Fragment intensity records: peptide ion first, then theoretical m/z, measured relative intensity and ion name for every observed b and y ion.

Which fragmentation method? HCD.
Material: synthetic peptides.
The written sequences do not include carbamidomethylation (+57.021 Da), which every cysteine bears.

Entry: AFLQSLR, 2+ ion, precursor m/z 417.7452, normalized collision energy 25
175.119   30 = y1
219.113   420 = b2
252.150   10 = y4^2
288.203   20 = y2
308.692   190 = y5^2
332.197   50 = b3
375.235   240 = y3
382.227   80 = y6^2
503.294   540 = y4
616.378   1000 = y5
763.446   50 = y6

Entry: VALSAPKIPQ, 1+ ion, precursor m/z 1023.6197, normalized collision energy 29
244.129   160 = y2
284.197   10 = b3
357.213   30 = y3
371.229   10 = b4
442.266   80 = b5
582.361   210 = y5
653.398   20 = y6
667.414   130 = b7
780.498   1000 = b8
877.551   20 = b9

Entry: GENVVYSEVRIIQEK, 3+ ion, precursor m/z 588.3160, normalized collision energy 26
147.113   20 = y1
187.071   120 = b2
276.155   20 = y2
301.114   160 = b3
400.183   100 = b4
404.214   10 = y3
443.279   20 = y7^2
499.251   20 = b5
507.801   10 = y8^2
551.317   100 = y9^2
632.848   590 = y10^2
682.383   1000 = y11^2
731.917   210 = y12^2
788.938   370 = y13^2
1101.626   20 = y9
1264.690   10 = y10

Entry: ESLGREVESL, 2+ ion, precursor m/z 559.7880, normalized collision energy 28
132.102   590 = y1
217.082   170 = b2
219.134   1000 = y2
330.166   140 = b3
348.177   50 = y3
386.203   60 = b7^2
450.725   50 = b8^2
451.751   30 = y8^2
543.289   40 = b5
672.331   80 = b6
732.389   40 = y6
771.400   410 = b7
789.410   360 = y7
900.442   760 = b8
902.494   300 = y8
987.474   270 = b9
989.526   90 = y9

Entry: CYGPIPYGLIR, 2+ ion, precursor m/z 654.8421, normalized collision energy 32
175.119   90 = y1
288.203   30 = y2
324.101   210 = b2
359.716   100 = y6^2
381.123   330 = b3
458.309   60 = y4
478.175   20 = b4
591.260   30 = b5
621.372   40 = y5
718.425   1000 = y6
831.509   50 = y7
928.561   330 = y8
985.583   750 = y9
1148.646   40 = y10